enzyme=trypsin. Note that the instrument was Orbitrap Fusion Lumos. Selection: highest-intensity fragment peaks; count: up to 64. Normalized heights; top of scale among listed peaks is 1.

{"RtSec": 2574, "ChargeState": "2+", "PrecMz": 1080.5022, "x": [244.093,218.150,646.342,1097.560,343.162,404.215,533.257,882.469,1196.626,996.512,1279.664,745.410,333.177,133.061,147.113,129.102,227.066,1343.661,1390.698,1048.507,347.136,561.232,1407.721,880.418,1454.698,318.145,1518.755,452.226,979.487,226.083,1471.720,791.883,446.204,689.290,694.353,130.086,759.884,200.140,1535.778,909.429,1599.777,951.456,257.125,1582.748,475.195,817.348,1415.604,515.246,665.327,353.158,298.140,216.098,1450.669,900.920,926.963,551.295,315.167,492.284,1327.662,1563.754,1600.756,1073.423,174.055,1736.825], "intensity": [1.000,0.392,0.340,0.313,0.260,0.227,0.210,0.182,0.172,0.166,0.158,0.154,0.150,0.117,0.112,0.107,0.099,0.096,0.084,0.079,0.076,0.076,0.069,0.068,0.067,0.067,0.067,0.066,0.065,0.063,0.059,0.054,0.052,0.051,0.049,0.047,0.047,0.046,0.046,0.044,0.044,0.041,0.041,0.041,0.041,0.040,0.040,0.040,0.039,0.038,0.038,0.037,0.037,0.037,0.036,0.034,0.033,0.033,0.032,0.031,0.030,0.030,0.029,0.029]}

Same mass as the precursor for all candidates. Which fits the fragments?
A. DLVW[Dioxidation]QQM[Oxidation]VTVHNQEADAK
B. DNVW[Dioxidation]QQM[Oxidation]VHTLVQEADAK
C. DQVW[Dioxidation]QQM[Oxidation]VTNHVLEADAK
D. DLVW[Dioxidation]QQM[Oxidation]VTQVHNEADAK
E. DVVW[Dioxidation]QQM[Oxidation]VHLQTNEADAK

Answer: C
Number of matched b and y ions: 5 for A, 5 for B, 21 for C, 5 for D and 5 for E.

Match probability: 90%
Ion assignments:
147.113  y1
218.150  y2
333.177  y3
404.215  y4
533.257  y5
646.342  y6
745.410  y7
882.469  y8
996.512  y9
1097.560  y10
1196.626  y11
1343.661  y12
1471.720  y13
1599.777  y14
909.429  y15^2
244.093  b2
343.162  b3
561.232  b4
689.290  b5
817.348  b6
1415.604  b11
129.102  y1-H2O
130.086  y1-NH3
200.140  y2-H2O
515.246  y5-H2O
979.487  y9-NH3
1279.664  y12-CH4SO
1407.721  y13-CH4SO
1454.698  y13-NH3
1535.778  y14-CH4SO
1582.748  y14-NH3
791.883  y14-NH3^2
900.920  y15-NH3^2
226.083  b2-H2O
227.066  b2-NH3
1450.669  b12-CH4SO
1563.754  b13-CH4SO
216.098  a2
315.167  a3
1048.507  prec-CH4SO^2
257.125  internal QQ
318.145  internal VW[Dioxidation]
347.136  internal W[Dioxidation]Q
353.158  internal TNH
446.204  internal QVW[Dioxidation]
452.226  internal VTNH
475.195  internal W[Dioxidation]QQ